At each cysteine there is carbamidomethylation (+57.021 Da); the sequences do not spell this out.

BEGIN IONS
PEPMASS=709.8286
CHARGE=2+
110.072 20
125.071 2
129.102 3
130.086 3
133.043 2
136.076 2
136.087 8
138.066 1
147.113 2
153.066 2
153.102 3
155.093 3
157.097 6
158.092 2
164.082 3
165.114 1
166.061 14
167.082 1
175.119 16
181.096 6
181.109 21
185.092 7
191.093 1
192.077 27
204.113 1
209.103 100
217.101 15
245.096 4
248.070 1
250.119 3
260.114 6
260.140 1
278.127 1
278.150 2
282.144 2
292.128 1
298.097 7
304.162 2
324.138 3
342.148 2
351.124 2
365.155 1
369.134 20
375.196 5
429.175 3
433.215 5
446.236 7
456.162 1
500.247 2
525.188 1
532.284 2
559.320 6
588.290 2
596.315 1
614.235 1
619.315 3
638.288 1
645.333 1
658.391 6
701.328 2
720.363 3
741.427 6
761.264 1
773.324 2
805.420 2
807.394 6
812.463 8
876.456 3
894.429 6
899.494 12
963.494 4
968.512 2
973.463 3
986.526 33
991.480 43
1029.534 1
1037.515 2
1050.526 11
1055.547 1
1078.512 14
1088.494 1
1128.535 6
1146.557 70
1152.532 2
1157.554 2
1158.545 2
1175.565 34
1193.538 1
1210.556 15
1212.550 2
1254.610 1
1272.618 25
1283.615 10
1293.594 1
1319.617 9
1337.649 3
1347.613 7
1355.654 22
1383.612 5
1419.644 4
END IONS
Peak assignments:
110.072 → imm(H)
133.043 → imm(C(cam))
158.092 → y1-NH3
175.119 → y1
181.109 → a2
191.093 → b2-H2O
209.103 → b2
304.162 → y2
351.124 → b3-H2O
369.134 → b3
375.196 → y3
446.236 → y4
456.162 → b4
525.188 → b5-H2O
559.320 → y5
614.235 → b6
658.391 → y6
741.427 → y7-CH4SO
761.264 → b7
805.420 → y7
812.463 → y8-CH4SO
876.456 → y8
899.494 → y9-CH4SO
963.494 → y9
986.526 → y10-CH4SO
1050.526 → y10
1146.557 → y11-CH4SO
1193.538 → y11-NH3
1210.556 → y11
1283.615 → y12-CH4SO
1347.613 → y12
Peptide call: AHCSSAM(ox)VLAAER (0.99)
Modified residues: oxidation on M7; Theoretical neutral mass: 1417.6442 Da; Precursor mass error: -1.1 ppm; Precursor neutral mass: 1417.643 Da; Order not shown by the fragments: none

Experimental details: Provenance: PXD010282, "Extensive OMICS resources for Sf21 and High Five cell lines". The study covers Spodoptera frugiperda and Trichoplusia ni. Digestion was done with trypsin. Fragments with a clear isotope pattern were recalculated as singly charged ions.